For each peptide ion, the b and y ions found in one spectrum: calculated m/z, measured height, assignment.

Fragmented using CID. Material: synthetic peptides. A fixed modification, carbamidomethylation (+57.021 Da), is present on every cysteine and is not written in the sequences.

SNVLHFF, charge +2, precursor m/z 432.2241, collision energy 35
166.086: I = 18 = y1
202.082: I = 70 = b2
301.151: I = 45 = b3
313.155: I = 22 = y2
331.687: I = 6 = y5++
349.685: I = 7 = b6++
388.708: I = 4 = y6++
414.235: I = 31 = b4
450.214: I = 36 = y3
551.294: I = 7 = b5
563.298: I = 100 = y4
662.366: I = 86 = y5
698.362: I = 16 = b6
776.409: I = 1 = y6

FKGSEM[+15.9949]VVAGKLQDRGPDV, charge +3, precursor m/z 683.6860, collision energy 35
276.171: I = 5 = b2
450.233: I = 1 = y8++
514.280: I = 2 = y9++
542.791: I = 1 = y10++
543.289: I = 9 = y5
549.267: I = 1 = b5
578.309: I = 4 = y11++
627.844: I = 3 = y12++
632.342: I = 4 = b12++
658.315: I = 4 = y6
750.896: I = 2 = y14++
753.885: I = 7 = b14++
786.374: I = 7 = y7
795.371: I = 2 = b7
815.417: I = 2 = y15++
831.935: I = 3 = b15++
858.933: I = 5 = y16++
887.444: I = 100 = y17++
894.439: I = 3 = b8
899.458: I = 9 = y8
951.491: I = 1 = y18++
965.476: I = 2 = b9
966.486: I = 2 = b18++
1022.498: I = 2 = b10
1084.575: I = 3 = y10
1155.612: I = 3 = y11

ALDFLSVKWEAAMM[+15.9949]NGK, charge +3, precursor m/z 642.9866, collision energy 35
185.128: I = 2 = b2
204.134: I = 1 = y2
233.110: I = 1 = y4++
298.630: I = 2 = y5++
300.155: I = 5 = b3
318.177: I = 2 = y3
334.149: I = 4 = y6++
369.667: I = 6 = y7++
434.189: I = 2 = y8++
437.755: I = 3 = b8++
447.224: I = 8 = b4
465.213: I = 10 = y4
527.228: I = 17 = y9++
530.795: I = 21 = b9++
560.308: I = 17 = b5
591.276: I = 19 = y10++
595.316: I = 12 = b10++
596.253: I = 36 = y5
630.835: I = 100 = b11++
647.340: I = 1 = b6
666.353: I = 14 = b12++
667.290: I = 29 = y6
684.326: I = 44 = y12++
731.874: I = 12 = b13++
738.327: I = 28 = y7
740.868: I = 21 = y13++
746.408: I = 8 = b7
805.391: I = 9 = b14++
814.402: I = 71 = y14++
862.413: I = 13 = b15++
867.370: I = 4 = y8
871.916: I = 70 = y15++
874.503: I = 7 = b8
890.923: I = 16 = b16++
928.458: I = 6 = y16++
1053.449: I = 5 = y9
1060.583: I = 6 = b9
1189.625: I = 2 = b10
1260.662: I = 1 = b11

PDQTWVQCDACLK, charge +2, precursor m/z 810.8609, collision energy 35
260.197: I = 4 = y2
341.146: I = 21 = b3
420.228: I = 11 = y3
442.193: I = 11 = b4
491.265: I = 25 = y4
497.228: I = 4 = y8++
606.292: I = 14 = y5
628.273: I = 29 = b5
704.821: I = 18 = y11++
727.341: I = 25 = b6
766.322: I = 54 = y6
855.400: I = 14 = b7
894.381: I = 86 = y7
993.449: I = 100 = y8
1015.430: I = 4 = b8
1130.457: I = 29 = b9
1179.529: I = 54 = y9
1201.494: I = 7 = b10
1280.576: I = 18 = y10
1361.525: I = 7 = b11
1474.609: I = 11 = b12
1523.662: I = 4 = y12

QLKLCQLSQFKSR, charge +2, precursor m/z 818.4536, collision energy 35
262.151: I = 2 = y2
390.246: I = 2 = y3
537.314: I = 7 = y4
665.373: I = 2 = y5
697.882: I = 19 = y11++
752.405: I = 14 = y6
754.424: I = 100 = y12++
865.489: I = 7 = y7
993.548: I = 5 = y8
1153.578: I = 14 = y9
1266.662: I = 12 = y10

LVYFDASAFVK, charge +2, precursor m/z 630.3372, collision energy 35
213.160: I = 15 = b2
246.181: I = 2 = y2
376.223: I = 9 = b3
393.250: I = 5 = y3
464.287: I = 5 = y4
523.292: I = 6 = b4
524.261: I = 46 = y9++
551.319: I = 10 = y5
573.795: I = 7 = y10++
622.356: I = 14 = y6
638.318: I = 2 = b5
709.356: I = 4 = b6
737.383: I = 26 = y7
796.388: I = 3 = b7
867.425: I = 4 = b8
884.451: I = 33 = y8
1014.493: I = 3 = b9
1047.515: I = 100 = y9
1113.562: I = 6 = b10
1146.583: I = 2 = y10

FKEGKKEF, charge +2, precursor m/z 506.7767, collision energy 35
166.086: I = 6 = y1
276.171: I = 41 = b2
295.129: I = 3 = y2
359.716: I = 4 = b6++
405.213: I = 26 = b3
423.224: I = 20 = y3
424.237: I = 56 = b7++
433.243: I = 72 = y7++
462.235: I = 7 = b4
551.319: I = 5 = y4
590.330: I = 18 = b5
608.340: I = 32 = y5
718.425: I = 19 = b6
737.383: I = 100 = y6
847.467: I = 6 = b7
865.478: I = 8 = y7

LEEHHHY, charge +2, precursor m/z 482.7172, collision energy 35
182.081: I = 23 = y1
243.134: I = 63 = b2
297.133: I = 10 = y4++
319.140: I = 78 = y2
361.654: I = 47 = y5++
372.177: I = 14 = b3
392.180: I = 100 = b6++
426.175: I = 43 = y6++
456.199: I = 70 = y3
509.235: I = 29 = b4
593.258: I = 49 = y4
646.294: I = 62 = b5
722.300: I = 79 = y5
783.353: I = 37 = b6
851.343: I = 12 = y6

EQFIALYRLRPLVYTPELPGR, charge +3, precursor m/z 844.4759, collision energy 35
258.108: I = 1 = b2
329.193: I = 2 = y3
405.177: I = 3 = b3
442.277: I = 25 = y4
571.320: I = 4 = y5
572.822: I = 3 = y10++
589.298: I = 2 = b5
645.870: I = 17 = b10++
668.373: I = 12 = y6
699.399: I = 5 = y12++
702.382: I = 2 = b6
750.938: I = 3 = b12++
755.941: I = 9 = y13++
769.420: I = 7 = y7
800.472: I = 4 = b13++
833.991: I = 2 = y14++
882.004: I = 3 = b14++
915.523: I = 4 = y15++
932.484: I = 16 = y8
972.065: I = 2 = y16++
981.054: I = 8 = b16++
1007.583: I = 3 = y17++
1021.547: I = 3 = b8
1031.552: I = 21 = y9
1045.575: I = 100 = b17++
1102.117: I = 24 = b18++
1134.631: I = 1 = b9
1137.660: I = 4 = y19++
1144.636: I = 2 = y10
1179.154: I = 14 = b20++
1241.689: I = 23 = y11
1290.732: I = 1 = b10

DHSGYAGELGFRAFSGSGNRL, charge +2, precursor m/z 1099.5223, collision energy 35
817.311: I = 1 = b8
908.458: I = 1 = y9
973.479: I = 2 = y19++
1033.975: I = 8 = b20++
1042.009: I = 100 = y20++
1381.734: I = 2 = y13

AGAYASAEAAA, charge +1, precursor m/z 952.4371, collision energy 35
434.203: I = 1 = b5
519.241: I = 3 = y6
521.235: I = 3 = b6
592.273: I = 3 = b7
721.315: I = 21 = b8
753.341: I = 3 = y8
792.352: I = 58 = b9
863.389: I = 100 = b10
881.400: I = 4 = y10

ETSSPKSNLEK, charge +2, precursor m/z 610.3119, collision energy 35
276.155: I = 12 = y2
318.130: I = 29 = b3
408.235: I = 24 = y7++
451.751: I = 24 = y8++
472.738: I = 6 = b9++
495.267: I = 24 = y9++
502.214: I = 12 = b5
503.282: I = 18 = y4
537.259: I = 24 = b10++
545.791: I = 76 = y10++
590.314: I = 35 = y5
718.409: I = 12 = y6
815.462: I = 59 = y7
831.384: I = 6 = b8
902.494: I = 100 = y8
944.468: I = 24 = b9
989.526: I = 24 = y9
1073.511: I = 41 = b10
1090.574: I = 12 = y10

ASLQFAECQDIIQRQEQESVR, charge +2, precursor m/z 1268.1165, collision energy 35
361.219: I = 5 = y3
400.219: I = 2 = b4
490.262: I = 5 = y4
547.287: I = 3 = b5
618.325: I = 32 = b6
636.836: I = 2 = y10++
693.378: I = 69 = y11++
747.363: I = 16 = y6
750.892: I = 14 = y12++
814.921: I = 5 = y13++
875.422: I = 24 = y7
894.937: I = 65 = y14++
907.398: I = 4 = b8
959.460: I = 8 = y15++
994.976: I = 11 = y16++
1031.523: I = 4 = y8
1035.456: I = 4 = b9
1068.511: I = 7 = y17++
1088.010: I = 1 = b18++
1131.526: I = 1 = b19++
1132.540: I = 6 = y18++
1150.483: I = 20 = b10
1159.581: I = 4 = y9
1181.061: I = 1 = b20++
1189.082: I = 10 = y19++
1232.598: I = 5 = y20++
1376.651: I = 3 = b12
1385.750: I = 100 = y11
1500.776: I = 4 = y12
1504.710: I = 1 = b13
1628.835: I = 2 = y13
1660.811: I = 13 = b14
1788.870: I = 6 = y14
1917.908: I = 27 = y15

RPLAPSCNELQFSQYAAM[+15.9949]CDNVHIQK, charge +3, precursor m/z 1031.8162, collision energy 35
311.687: I = 1 = b6++
367.245: I = 2 = b3
388.255: I = 3 = y3
438.282: I = 4 = b4
507.245: I = 2 = y8++
513.245: I = 7 = b9++
525.314: I = 14 = y4
569.787: I = 3 = b10++
580.763: I = 4 = y9++
616.282: I = 4 = y10++
622.367: I = 2 = b6
624.383: I = 7 = y5
633.817: I = 3 = b11++
651.800: I = 4 = y11++
707.351: I = 8 = b12++
733.332: I = 4 = y12++
738.426: I = 16 = y6
750.867: I = 4 = b13++
782.398: I = 4 = b7
797.361: I = 7 = y13++
814.896: I = 9 = b14++
840.877: I = 11 = y14++
853.453: I = 24 = y7
896.441: I = 23 = b8
914.411: I = 14 = y15++
931.946: I = 18 = b16++
967.465: I = 72 = b17++
978.441: I = 24 = y16++
1013.483: I = 100 = y8
1099.504: I = 3 = y18++
1138.567: I = 10 = b10
1156.525: I = 4 = y19++
1160.519: I = 10 = y9
1178.511: I = 9 = b20++
1231.556: I = 21 = y10
1235.533: I = 4 = b21++
1236.541: I = 4 = y20++
1266.626: I = 17 = b11
1285.067: I = 26 = b22++
1302.593: I = 19 = y11
1353.597: I = 24 = b23++
1410.139: I = 21 = b24++
1413.694: I = 10 = b12
1420.644: I = 1 = y24++
1465.656: I = 13 = y12
1474.168: I = 14 = b25++
1500.726: I = 8 = b13
1593.715: I = 2 = y13
1628.785: I = 7 = b14
1680.747: I = 6 = y14
1791.848: I = 4 = b15
1827.815: I = 4 = y15
1862.885: I = 1 = b16